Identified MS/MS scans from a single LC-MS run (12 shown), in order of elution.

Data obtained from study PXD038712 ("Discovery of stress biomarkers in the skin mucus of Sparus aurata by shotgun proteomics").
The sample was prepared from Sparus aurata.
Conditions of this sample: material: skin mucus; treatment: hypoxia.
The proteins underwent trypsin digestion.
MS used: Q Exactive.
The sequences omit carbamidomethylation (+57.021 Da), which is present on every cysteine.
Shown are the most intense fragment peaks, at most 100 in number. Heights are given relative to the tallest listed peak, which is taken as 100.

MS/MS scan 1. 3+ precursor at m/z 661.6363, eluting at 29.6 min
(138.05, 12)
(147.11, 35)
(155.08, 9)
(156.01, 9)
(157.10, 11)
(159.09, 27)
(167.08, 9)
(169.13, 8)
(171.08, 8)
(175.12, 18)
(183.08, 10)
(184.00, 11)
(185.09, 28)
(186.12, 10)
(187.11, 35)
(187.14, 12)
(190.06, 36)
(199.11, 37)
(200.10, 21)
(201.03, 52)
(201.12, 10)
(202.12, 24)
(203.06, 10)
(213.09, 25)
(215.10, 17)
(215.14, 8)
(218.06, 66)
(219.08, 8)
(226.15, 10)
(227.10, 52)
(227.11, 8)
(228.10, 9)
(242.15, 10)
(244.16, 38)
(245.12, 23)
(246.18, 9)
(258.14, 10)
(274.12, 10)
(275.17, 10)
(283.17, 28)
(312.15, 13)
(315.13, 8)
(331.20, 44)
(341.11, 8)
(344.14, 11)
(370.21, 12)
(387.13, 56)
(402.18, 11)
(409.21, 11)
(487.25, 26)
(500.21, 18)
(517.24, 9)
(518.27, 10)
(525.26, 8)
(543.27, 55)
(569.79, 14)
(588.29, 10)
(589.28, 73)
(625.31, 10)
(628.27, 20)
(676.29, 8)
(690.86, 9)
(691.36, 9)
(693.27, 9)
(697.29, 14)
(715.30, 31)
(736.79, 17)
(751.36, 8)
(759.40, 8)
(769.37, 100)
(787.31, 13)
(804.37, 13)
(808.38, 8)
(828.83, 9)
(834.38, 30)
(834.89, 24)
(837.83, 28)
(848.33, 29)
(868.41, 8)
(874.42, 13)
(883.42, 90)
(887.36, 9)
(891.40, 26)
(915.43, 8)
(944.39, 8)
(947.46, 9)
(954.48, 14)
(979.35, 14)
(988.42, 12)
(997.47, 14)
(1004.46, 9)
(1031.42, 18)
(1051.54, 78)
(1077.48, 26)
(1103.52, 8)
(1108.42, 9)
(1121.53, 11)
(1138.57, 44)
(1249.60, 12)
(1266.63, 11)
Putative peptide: GCPECLQSPGKPEPDSPK, probability 99%
Share of listed intensity explained: 49%
Labelled peaks: y1 = 147.11 | y3-H2O(2+) = 157.10 | a2 = 190.06 | y4-NH3(2+) = 215.10 | b2 = 218.06 | y2-H2O = 226.15 | y2 = 244.16 | internal-PGK = 283.17 | y3 = 331.20 | internal-SPGK = 370.21 | internal-CPE = 387.13 | internal-CLQ = 402.18 | internal-PECL = 500.21 | y5-H2O = 525.26 | y5 = 543.27 | y11(2+) = 569.79 | y16(3+) = 589.28 | y12-NH3(2+) = 625.31 | internal-PECLQ = 628.27 | internal-PECLQS = 715.30 | y7-H2O = 751.36 | y7 = 769.37 | y15(2+) = 834.89 | y16-H2O(2+) = 874.42 | y16(2+) = 883.42 | y9 = 954.48 | y10 = 1051.54 | y11 = 1138.57 | y12-NH3 = 1249.60 | y12 = 1266.63

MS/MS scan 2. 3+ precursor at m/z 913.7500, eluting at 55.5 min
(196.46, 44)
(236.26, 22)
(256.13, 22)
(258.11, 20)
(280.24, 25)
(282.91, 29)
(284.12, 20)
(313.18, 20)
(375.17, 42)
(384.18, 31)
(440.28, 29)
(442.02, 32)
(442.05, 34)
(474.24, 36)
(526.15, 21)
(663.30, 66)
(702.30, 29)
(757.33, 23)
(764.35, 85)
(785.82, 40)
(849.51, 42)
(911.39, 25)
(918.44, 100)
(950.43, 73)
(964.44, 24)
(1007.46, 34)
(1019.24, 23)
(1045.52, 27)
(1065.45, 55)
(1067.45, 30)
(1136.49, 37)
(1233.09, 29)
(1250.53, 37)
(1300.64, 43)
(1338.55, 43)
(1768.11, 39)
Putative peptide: SPHSNPQGIPASQTSNADWTGSSQER, probability 90%
Share of listed intensity explained: 40%
Labelled peaks: internal-PAS = 256.13 | internal-PASQ = 384.18 | y6 = 663.30 | y7 = 764.35 | y17(2+) = 911.39 | b9 = 918.44 | y8 = 950.43 | y9 = 1065.45 | y10 = 1136.49 | y11 = 1250.53

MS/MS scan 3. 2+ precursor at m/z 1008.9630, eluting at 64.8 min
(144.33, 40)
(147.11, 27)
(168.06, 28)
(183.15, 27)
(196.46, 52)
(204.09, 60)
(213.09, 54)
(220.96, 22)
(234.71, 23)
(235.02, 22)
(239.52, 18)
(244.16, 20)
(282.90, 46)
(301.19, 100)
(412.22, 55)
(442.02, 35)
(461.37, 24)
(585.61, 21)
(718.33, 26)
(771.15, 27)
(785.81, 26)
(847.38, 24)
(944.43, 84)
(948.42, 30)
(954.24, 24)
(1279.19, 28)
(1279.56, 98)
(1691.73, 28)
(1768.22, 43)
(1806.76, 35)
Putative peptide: LPDPESVTTETESSDQPGK, probability 90%
Share of listed intensity explained: 39%
Labelled peaks: y1 = 147.11 | a2 = 183.15 | y3 = 301.19 | y4-NH3 = 412.22 | y7 = 718.33 | y8 = 847.38 | y9 = 948.42 | y12 = 1279.56 | y16 = 1691.73 | y17 = 1806.76

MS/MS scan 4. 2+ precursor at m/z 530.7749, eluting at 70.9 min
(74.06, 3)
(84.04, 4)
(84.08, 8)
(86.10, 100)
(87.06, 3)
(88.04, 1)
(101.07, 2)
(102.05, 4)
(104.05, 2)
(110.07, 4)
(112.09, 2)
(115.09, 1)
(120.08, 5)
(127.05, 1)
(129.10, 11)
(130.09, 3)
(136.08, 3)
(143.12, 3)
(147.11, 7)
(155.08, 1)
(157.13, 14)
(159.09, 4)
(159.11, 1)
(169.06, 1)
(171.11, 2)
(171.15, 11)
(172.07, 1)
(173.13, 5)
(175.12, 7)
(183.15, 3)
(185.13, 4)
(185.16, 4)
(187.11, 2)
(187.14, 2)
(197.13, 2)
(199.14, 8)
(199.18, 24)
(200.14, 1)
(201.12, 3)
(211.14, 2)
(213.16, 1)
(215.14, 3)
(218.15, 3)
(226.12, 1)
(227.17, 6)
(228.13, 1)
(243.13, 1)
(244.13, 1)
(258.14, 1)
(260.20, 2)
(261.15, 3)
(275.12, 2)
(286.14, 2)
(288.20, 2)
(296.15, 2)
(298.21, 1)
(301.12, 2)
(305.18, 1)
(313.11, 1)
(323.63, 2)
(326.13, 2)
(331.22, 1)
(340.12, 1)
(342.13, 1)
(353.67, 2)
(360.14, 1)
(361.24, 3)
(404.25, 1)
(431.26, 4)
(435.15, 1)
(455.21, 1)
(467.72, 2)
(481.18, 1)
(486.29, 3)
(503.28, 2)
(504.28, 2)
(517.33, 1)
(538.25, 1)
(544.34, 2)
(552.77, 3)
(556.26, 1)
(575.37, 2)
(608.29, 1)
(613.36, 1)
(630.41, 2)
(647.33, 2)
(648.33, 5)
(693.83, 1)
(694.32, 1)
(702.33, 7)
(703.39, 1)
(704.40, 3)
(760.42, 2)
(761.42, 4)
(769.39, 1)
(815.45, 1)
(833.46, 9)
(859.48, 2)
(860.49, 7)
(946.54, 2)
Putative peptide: EGGSWLGINK, probability 90%
Share of listed intensity explained: 39%
Labelled peaks: imm. E-H2O = 84.04 | imm. K-NH3 = 84.08 | imm. L/I = 86.10 | imm. N = 87.06 | a1 = 102.05 | y1-H2O = 129.10 | y1-NH3 = 130.09 | y1 = 147.11 | imm. W = 159.09 | b2-H2O = 169.06 | y2-NH3 = 244.13 | y2 = 261.15 | b4-H2O = 313.11 | y4 = 431.26 | y5 = 544.34

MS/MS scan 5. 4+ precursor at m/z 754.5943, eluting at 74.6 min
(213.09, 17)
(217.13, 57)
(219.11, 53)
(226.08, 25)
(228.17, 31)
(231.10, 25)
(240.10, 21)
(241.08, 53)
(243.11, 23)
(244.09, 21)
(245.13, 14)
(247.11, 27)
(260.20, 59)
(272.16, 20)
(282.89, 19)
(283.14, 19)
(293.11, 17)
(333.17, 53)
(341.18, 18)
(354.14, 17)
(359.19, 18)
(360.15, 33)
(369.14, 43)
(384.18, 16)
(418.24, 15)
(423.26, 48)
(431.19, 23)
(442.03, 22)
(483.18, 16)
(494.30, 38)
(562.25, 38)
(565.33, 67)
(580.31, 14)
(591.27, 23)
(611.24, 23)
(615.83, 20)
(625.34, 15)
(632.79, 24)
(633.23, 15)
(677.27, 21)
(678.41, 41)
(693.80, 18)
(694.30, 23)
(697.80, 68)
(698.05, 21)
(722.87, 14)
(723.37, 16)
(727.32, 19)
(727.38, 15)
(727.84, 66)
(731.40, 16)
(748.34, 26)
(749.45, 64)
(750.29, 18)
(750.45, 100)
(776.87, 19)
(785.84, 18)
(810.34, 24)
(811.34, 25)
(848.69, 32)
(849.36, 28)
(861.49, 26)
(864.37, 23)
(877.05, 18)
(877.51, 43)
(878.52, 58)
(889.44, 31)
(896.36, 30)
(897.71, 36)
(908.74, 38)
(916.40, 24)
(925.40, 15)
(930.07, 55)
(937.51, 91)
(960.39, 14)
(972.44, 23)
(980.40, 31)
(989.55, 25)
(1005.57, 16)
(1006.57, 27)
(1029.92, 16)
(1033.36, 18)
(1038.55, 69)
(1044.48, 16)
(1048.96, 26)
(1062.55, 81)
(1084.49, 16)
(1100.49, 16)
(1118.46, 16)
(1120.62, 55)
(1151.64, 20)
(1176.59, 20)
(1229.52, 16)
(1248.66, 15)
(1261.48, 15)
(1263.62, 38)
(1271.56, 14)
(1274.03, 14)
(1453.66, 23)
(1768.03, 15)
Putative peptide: KVPFDASTLHQSDAMAAQHGM(ox)VDGGDGEK, probability 90%
Share of listed intensity explained: 17%
Labelled peaks: b2 = 228.17 | y3 = 333.17 | y6 = 562.25 | y7 = 677.27 | y14(2+) = 694.30 | y27(4+) = 697.80 | y27(4+) iso1 = 698.05 | b7-H2O = 727.38 | y25(3+) = 848.69 | y18-CH4SO(2+) = 864.37 | y18(2+) = 896.36 | y26(3+) = 897.71 | y27(3+) = 930.07 | y19(2+) = 960.39 | y10 = 980.40
Probable co-eluting peptide: EEQNQQAIAAYLK, 2+, precursor 753.39. Ions: y2 = 260.20 | y3 = 423.26 | y4 = 494.30 | y5 = 565.33 | y6 = 678.41 | y7 = 749.45 | y8 = 877.51 | y9 = 1005.57

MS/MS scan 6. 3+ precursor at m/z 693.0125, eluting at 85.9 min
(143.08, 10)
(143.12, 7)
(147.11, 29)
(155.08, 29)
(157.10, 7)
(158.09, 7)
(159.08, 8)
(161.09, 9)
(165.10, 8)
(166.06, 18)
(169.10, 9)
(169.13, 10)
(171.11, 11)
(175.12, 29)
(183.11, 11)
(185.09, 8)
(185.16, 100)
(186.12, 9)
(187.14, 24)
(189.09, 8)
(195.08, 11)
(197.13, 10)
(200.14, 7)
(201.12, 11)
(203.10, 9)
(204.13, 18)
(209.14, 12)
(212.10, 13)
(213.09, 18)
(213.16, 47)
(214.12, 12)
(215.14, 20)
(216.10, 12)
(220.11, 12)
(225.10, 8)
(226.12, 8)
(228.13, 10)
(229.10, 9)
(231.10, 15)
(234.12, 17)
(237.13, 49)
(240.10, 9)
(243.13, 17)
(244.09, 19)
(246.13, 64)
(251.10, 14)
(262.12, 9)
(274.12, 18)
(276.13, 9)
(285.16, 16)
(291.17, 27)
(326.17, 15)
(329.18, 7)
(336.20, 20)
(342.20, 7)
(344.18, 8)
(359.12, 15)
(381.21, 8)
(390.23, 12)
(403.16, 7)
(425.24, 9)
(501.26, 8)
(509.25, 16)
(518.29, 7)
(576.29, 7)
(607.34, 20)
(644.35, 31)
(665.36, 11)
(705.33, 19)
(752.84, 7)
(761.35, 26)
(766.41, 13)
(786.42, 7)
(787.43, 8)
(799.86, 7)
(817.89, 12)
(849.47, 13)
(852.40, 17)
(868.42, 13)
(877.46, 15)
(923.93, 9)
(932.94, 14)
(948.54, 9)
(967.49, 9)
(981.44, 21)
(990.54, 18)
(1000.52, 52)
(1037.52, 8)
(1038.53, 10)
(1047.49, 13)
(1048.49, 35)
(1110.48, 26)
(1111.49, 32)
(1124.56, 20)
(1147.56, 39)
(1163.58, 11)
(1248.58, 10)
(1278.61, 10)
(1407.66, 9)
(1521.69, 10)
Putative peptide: VLETINEDYPHTFQVSGK, probability 99%
Share of listed intensity explained: 32%
Labelled peaks: y1 = 147.11 | a2 = 185.16 | y2-H2O = 186.12 | y2 = 204.13 | b2 = 213.16 | y3 = 291.17 | internal-LET-H2O = 326.17 | internal-TIN = 329.18 | b3 = 342.20 | internal-LET = 344.18 | internal-NED = 359.12 | y4 = 390.23 | b4-H2O = 425.24 | y5-NH3 = 501.26 | y5 = 518.29 | y6 = 665.36 | y13-NH3(2+) = 752.84 | y13(2+) = 761.35 | y7 = 766.41 | y14(2+) = 817.89 | y15(2+) = 868.42 | y16-H2O(2+) = 923.93 | y16(2+) = 932.94 | y9 = 1000.52 | y10 = 1163.58 | y11 = 1278.61 | y12 = 1407.66 | y13 = 1521.69

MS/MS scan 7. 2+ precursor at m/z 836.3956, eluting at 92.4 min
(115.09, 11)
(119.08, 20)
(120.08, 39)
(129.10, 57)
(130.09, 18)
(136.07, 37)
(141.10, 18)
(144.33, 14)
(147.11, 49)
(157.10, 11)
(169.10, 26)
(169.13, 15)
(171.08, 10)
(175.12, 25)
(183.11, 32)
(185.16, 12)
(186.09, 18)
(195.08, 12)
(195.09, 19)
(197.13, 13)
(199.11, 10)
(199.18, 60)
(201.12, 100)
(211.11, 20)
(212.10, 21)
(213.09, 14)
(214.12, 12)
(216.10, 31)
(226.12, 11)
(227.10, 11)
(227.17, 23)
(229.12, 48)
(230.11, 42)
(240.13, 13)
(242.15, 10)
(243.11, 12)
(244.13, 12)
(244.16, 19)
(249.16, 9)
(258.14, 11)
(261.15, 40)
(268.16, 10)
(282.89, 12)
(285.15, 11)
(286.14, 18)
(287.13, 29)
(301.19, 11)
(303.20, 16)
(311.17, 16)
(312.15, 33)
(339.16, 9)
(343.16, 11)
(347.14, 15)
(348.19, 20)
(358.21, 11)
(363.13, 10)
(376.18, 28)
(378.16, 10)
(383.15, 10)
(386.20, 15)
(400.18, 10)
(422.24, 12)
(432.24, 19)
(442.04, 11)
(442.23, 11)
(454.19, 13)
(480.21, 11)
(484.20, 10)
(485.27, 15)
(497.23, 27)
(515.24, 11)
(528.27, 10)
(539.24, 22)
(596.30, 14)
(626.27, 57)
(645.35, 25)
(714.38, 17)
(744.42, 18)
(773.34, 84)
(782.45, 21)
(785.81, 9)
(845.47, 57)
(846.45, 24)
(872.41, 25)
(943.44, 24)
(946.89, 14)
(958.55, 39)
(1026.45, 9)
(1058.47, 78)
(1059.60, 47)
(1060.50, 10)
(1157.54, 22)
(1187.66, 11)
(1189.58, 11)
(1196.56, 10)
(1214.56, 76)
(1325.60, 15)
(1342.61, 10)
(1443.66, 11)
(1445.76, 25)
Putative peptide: EVTQGVDAVFSYDNK, probability 99%
Share of listed intensity explained: 52%
Labelled peaks: imm. F = 120.08 | y1-H2O = 129.10 | y1-NH3 = 130.09 | imm. Y = 136.07 | y1 = 147.11 | internal-GV = 157.10 | internal-QG = 186.09 | a2 = 201.12 | b2-H2O = 211.11 | internal-TQ-H2O = 212.10 | b2 = 229.12 | internal-TQ = 230.11 | y2-NH3 = 244.13 | y2 = 261.15 | internal-QGV = 285.15 | internal-VDA = 286.14 | internal-TQG = 287.13 | b3-H2O = 312.15 | internal-GVDA = 343.16 | y3 = 376.18 | internal-VTQG = 386.20 | internal-QGVD = 400.18 | b5-H2O = 497.23 | b5 = 515.24 | y4 = 539.24 | b6-H2O = 596.30 | y5 = 626.27 | y6 = 773.34 | y7 = 872.41 | y8 = 943.44 | y9 = 1058.47 | y10 = 1157.54 | y11-H2O = 1196.56 | y11 = 1214.56 | y12-NH3 = 1325.60 | y12 = 1342.61 | y13 = 1443.66

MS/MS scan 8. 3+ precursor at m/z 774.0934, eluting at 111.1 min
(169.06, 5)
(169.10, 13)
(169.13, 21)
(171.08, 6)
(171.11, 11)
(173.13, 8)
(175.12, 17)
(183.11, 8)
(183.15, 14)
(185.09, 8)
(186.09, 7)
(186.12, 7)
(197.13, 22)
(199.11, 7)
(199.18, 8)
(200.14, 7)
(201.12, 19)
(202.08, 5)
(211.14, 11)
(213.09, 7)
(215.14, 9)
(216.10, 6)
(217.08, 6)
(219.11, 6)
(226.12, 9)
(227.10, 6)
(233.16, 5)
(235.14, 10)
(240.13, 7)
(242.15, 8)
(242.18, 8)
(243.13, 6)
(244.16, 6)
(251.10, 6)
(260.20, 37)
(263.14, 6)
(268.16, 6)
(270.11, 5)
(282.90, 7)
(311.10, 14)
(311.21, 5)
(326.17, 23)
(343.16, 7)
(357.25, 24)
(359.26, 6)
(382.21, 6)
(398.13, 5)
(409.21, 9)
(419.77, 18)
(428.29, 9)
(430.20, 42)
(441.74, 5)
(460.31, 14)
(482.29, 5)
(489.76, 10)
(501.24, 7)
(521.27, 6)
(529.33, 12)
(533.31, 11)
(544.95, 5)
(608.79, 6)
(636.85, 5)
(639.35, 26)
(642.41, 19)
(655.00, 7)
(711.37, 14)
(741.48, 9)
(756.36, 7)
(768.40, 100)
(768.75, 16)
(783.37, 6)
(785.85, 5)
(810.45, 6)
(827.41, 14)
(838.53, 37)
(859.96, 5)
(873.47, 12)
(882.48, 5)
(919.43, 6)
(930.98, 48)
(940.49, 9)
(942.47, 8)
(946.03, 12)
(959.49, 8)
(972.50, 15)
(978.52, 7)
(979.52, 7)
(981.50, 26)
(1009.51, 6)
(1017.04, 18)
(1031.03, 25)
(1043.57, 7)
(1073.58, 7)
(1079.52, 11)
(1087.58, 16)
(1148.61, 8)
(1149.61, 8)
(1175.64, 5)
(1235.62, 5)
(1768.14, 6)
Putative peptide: RSADAPLVVRPDSGNPLDTVLK, probability 99%
Share of listed intensity explained: 40%
Labelled peaks: y2-H2O = 242.18 | y2 = 260.20 | internal-PLD = 326.17 | y3 = 359.26 | internal-GNPL = 382.21 | b4 = 430.20 | y4 = 460.31 | b5 = 501.24 | b10(2+) = 533.31 | b12(2+) = 639.35 | b7 = 711.37 | b15(2+) = 768.40 | b8 = 810.45 | b17(2+) = 873.47 | b18(2+) = 930.98 | y18(2+) = 946.03 | b19-H2O(2+) = 972.50 | b19(2+) = 981.50 | b20(2+) = 1031.03 | y10 = 1043.57 | y21-H2O(2+) = 1073.58 | b21(2+) = 1087.58

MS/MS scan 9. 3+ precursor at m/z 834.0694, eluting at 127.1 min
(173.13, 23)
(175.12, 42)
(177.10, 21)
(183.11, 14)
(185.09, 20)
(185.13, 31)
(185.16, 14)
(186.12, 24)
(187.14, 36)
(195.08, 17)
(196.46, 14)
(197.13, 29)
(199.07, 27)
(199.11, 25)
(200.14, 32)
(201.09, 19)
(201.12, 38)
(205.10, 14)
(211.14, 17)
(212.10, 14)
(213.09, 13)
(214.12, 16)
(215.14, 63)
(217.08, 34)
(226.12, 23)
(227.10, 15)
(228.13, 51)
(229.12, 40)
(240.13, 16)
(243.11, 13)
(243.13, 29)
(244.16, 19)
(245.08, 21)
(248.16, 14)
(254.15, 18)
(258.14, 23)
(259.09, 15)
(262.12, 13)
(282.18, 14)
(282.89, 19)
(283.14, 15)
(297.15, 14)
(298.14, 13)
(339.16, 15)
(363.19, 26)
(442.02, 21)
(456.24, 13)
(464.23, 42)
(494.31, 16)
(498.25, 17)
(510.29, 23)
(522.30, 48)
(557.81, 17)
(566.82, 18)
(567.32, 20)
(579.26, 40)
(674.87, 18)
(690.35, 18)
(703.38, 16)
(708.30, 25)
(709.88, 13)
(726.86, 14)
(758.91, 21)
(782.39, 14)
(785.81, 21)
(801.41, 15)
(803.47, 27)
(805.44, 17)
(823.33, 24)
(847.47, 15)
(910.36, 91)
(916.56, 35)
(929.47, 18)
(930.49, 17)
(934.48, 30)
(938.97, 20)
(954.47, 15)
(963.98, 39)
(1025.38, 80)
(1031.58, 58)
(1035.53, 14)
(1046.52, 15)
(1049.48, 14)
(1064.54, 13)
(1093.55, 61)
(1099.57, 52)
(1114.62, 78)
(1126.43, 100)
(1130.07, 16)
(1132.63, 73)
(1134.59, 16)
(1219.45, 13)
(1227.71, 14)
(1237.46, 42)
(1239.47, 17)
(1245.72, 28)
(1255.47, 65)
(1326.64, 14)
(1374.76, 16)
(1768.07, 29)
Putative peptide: ALSLHPALLDTLETDSDEDTSEK, probability 99%
Share of listed intensity explained: 42%
Labelled peaks: b2 = 185.13 | a3 = 244.16 | b3-H2O = 254.15 | y2-H2O = 258.14 | internal-PAL = 282.18 | y3 = 363.19 | y4 = 464.23 | a5 = 494.31 | internal-PALLD = 510.29 | b5 = 522.30 | b11-H2O(2+) = 557.81 | b11(2+) = 566.82 | b11(2+) iso1 = 567.32 | y5 = 579.26 | y6 = 708.30 | b8 = 803.47 | y7 = 823.33 | y8 = 910.36 | b9 = 916.56 | y9 = 1025.38 | b10 = 1031.58 | y19-H2O(2+) = 1049.48 | b11-H2O = 1114.62 | y10 = 1126.43 | b11 = 1132.63 | b12-H2O = 1227.71 | y11-H2O = 1237.46 | b12 = 1245.72 | y11 = 1255.47 | b13 = 1374.76

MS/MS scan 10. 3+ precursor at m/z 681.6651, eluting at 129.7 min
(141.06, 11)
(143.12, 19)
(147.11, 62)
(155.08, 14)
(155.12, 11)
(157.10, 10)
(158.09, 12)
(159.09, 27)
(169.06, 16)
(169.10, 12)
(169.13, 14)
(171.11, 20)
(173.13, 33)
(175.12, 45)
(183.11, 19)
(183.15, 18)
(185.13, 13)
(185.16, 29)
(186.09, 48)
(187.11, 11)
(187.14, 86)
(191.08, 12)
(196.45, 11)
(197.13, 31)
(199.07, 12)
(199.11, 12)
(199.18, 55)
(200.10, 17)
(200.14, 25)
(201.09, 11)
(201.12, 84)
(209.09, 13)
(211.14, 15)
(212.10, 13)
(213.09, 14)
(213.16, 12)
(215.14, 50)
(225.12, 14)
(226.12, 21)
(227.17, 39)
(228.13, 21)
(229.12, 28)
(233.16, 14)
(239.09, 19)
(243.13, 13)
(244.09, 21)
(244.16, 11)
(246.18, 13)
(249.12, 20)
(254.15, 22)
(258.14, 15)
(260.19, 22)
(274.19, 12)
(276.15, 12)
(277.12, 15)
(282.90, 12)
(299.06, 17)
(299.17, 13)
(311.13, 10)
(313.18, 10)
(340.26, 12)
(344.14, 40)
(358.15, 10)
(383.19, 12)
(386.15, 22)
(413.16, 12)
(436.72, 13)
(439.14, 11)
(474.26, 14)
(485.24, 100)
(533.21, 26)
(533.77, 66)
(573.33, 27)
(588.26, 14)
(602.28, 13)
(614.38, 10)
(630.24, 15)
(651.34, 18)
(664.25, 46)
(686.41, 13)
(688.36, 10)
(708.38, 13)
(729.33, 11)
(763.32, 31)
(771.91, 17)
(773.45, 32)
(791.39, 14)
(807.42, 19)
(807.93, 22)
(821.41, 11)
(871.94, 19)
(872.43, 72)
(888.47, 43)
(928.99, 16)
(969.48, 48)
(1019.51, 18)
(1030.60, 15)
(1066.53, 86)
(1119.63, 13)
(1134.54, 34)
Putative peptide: TLPGACFMVPPPDAEALEK, probability 90%
Share of listed intensity explained: 34%
Labelled peaks: y1 = 147.11 | a2 = 187.14 | b2-H2O = 197.13 | b2 = 215.14 | internal-PGA = 226.12 | y2-H2O = 258.14 | y2 = 276.15 | internal-PGAC = 386.15 | internal-PDAE = 413.16 | y8(2+) = 436.72 | internal-CFM = 439.14 | y9(2+) = 485.24 | internal-PGACF = 533.21 | y10(2+) = 533.77 | internal-PGACFM = 664.25 | b7-H2O = 729.33 | y8 = 872.43 | y9 = 969.48 | y10 = 1066.53

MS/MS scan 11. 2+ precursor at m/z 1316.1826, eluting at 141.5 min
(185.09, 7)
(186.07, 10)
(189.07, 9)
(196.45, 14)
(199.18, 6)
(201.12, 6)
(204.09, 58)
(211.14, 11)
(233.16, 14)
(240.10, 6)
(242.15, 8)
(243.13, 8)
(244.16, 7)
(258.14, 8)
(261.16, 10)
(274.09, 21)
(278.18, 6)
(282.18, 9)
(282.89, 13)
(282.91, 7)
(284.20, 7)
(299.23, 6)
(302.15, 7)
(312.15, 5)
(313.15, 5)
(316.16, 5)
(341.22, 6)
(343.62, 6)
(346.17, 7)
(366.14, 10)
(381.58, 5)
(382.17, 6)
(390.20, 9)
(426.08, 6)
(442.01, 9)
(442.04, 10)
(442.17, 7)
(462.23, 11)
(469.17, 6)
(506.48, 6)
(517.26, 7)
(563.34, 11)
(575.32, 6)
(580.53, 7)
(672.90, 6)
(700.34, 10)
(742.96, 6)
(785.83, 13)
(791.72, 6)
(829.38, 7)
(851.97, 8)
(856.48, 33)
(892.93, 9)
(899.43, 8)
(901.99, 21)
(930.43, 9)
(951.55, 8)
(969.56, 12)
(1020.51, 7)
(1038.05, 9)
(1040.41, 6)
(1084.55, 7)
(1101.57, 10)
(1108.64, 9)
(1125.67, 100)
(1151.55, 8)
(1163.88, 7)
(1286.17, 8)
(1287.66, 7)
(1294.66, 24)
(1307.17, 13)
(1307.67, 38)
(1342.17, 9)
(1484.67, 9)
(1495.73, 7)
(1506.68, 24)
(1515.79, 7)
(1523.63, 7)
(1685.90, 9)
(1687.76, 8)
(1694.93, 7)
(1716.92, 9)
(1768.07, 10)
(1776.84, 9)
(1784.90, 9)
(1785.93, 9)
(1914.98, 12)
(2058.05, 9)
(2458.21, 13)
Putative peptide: GMLQQAAETGLYQDLRPALLGTER, probability 90%
Share of listed intensity explained: 36%
Labelled peaks: b2 = 189.07 | internal-PAL = 282.18 | internal-LLG = 284.20 | b3 = 302.15 | y4 = 462.23 | y5 = 575.32 | b7 = 700.34 | b8 = 829.38 | y8 = 856.48 | y16(2+) = 901.99 | b9 = 930.43 | b19-NH3(2+) = 1020.51 | y20(2+) = 1101.57 | y10-NH3 = 1108.64 | y10 = 1125.67 | y23(2+) = 1287.66 | precursor-H2O(2+) = 1307.17 | precursor-NH3(2+) = 1307.67 | b14 = 1506.68 | y16-NH3 = 1785.93 | y17-NH3 = 1914.98

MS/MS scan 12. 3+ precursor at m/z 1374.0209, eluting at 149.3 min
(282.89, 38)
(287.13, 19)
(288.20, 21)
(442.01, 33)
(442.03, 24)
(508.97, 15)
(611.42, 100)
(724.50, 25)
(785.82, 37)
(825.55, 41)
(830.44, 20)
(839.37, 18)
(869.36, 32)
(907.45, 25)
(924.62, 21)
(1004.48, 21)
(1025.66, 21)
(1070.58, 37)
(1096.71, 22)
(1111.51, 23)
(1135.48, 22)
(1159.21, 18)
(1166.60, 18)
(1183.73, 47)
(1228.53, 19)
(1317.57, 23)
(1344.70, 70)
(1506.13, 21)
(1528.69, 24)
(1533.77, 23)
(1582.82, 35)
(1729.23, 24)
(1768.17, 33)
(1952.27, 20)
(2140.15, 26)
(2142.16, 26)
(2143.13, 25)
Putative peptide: DVAGEAYYPLLEDEQSSLPQSNSSNELSATVTLPLIIR, probability 90%
Share of listed intensity explained: 37%
Labelled peaks: y2 = 288.20 | y5 = 611.42 | y6 = 724.50 | y7 = 825.55 | b8 = 869.36 | y8 = 924.62 | y9 = 1025.66 | y20(2+) = 1070.58 | y10 = 1096.71 | y11 = 1183.73 | y20 = 2140.15